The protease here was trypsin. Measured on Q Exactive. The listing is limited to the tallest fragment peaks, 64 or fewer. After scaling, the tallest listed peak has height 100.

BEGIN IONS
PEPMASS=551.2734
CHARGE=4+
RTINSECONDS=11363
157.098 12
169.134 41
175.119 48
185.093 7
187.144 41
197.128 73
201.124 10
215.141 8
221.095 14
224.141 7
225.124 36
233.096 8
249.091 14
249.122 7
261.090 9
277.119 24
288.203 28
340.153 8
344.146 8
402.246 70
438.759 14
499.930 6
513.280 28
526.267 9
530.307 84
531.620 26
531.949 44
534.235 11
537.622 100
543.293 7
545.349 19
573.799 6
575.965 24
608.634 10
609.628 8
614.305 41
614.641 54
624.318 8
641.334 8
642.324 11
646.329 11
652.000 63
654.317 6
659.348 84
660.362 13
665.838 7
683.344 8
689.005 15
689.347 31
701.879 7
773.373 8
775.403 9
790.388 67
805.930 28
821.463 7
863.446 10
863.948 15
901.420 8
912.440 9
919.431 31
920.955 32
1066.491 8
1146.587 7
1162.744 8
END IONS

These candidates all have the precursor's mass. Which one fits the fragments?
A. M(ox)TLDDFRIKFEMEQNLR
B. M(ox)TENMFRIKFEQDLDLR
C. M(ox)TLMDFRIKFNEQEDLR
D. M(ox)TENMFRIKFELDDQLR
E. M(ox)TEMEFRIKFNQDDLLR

Choice A, M(ox)TLDDFRIKFEMEQNLR. How many b and y ions match? 17 for A, 4 for B, 7 for C, 4 for D and 4 for E.

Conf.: 99%
Ions assigned:
y1	175.119
b2-64	185.093
int TL-28	187.144
int TL-18	197.128
int TL	215.141
a2	221.095
int EM-28	233.096
b2	249.091
int FE-28	249.122
int EM	261.090
int FE	277.119
y2	288.203
int LDD	344.146
y3	402.246
y4-17	513.280
y4	530.307
int DDFR	534.235
y12^3+	537.622
y13^3+	575.965
y14^3+	614.305
y14^3+ M+1	614.641
y5-18	641.334
b10^2+	642.324
y15^3+	652.000
y5	659.348
y6	790.388
y12^2+	805.930
y13^2+	863.446
y13^2+ M+1	863.948
y7-18	901.420
y14-17^2+	912.440
y7	919.431
y14^2+	920.955
y8	1066.491